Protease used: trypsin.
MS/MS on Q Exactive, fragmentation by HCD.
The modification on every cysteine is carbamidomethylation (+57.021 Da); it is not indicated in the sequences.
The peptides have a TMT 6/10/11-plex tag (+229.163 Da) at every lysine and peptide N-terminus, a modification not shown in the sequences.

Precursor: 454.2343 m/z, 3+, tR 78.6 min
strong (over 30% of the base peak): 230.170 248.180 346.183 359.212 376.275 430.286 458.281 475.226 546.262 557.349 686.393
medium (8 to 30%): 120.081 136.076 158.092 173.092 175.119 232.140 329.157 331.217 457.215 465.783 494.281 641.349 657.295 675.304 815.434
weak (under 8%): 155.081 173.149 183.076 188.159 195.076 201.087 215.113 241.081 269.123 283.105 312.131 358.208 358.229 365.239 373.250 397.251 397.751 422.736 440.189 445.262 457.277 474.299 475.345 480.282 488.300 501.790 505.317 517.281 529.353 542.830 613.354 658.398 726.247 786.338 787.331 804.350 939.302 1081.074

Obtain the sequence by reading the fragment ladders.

Precursor m/z 454.2343 at 3+ works out to 1359.681 Da neutral mass.

y series, read from the C-terminus, starting from water plus a proton (19.018):
y1 175.119: +156.101 = R
y2 232.140: +57.021 = G
y3 346.183: +114.043 = N
y4 475.226: +129.043 = E
y5 546.262: +71.036 = A
y6 675.304: +129.042 = E
y7 804.350: +129.046 = E
Whole peptide (MH+) minus the last y ion: 556.34 = a stretch of undetermined residues

b ladder (N-terminus first), start = proton (1.007):
b1 359.212: +358.205 = E with the terminal +229.16
b2 458.281: +99.069 = V
b3 557.349: +99.068 = V
b4 686.393: +129.044 = E
b5 815.434: +129.041 = E

The sequence assigned to this spectrum is EVVEEAENGR, and its computed mass is 1359.683 Da.

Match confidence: 99%
Ions assigned: {"158.092": "y1-17", "173.092": "int EA-28", "175.119": "y1", "183.076": "int EA-18", "201.087": "int EA", "215.113": "y2-17", "230.170": "whole tag", "232.140": "y2", "329.157": "y3-17", "331.217": "a1", "346.183": "y3", "359.212": "b1", "430.286": "a2", "457.215": "y4-18", "458.281": "b2", "475.226": "y4", "529.353": "a3", "546.262": "y5", "557.349": "b3", "657.295": "y6-18", "658.398": "a4", "675.304": "y6", "686.393": "b4", "786.338": "y7-18", "804.350": "y7", "815.434": "b5"}